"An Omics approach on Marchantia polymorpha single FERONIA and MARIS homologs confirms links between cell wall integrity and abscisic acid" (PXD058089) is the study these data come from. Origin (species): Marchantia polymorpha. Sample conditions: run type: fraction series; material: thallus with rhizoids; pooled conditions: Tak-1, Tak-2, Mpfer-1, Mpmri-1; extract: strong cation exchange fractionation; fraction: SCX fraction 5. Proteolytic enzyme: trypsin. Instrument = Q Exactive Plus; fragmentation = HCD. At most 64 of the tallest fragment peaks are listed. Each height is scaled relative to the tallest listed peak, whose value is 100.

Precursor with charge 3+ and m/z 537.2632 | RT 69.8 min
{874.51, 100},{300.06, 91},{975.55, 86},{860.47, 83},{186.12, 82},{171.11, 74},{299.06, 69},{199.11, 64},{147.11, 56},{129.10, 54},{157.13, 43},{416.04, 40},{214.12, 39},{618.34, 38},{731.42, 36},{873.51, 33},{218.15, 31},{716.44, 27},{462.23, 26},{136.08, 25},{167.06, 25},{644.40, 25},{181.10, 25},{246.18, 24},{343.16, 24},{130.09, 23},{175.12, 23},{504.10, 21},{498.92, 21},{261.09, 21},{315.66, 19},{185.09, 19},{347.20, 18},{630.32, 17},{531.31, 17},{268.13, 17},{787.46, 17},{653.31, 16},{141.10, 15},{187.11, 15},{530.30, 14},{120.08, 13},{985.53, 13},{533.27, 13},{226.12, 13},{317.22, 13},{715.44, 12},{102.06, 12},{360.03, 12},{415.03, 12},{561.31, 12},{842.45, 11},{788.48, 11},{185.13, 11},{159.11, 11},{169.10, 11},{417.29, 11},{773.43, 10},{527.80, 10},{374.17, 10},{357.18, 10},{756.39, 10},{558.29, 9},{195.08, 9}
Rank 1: DPM[Oxidation]ELLNKYDEVK
P(correct): 90%
Could also be: none
Elemental formula: C70H112N16O25S
Mass error: -1.7 ppm
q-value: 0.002
Assignments:
  147.11 y1
  246.18 y2
  653.31 y5
  561.31 y9++
  498.92 y12+++
  129.10 y1-H2O
  130.09 y1-NH3
  195.08 b2-H2O
  185.09 a2
  102.06 imm(E)
  136.08 imm(Y)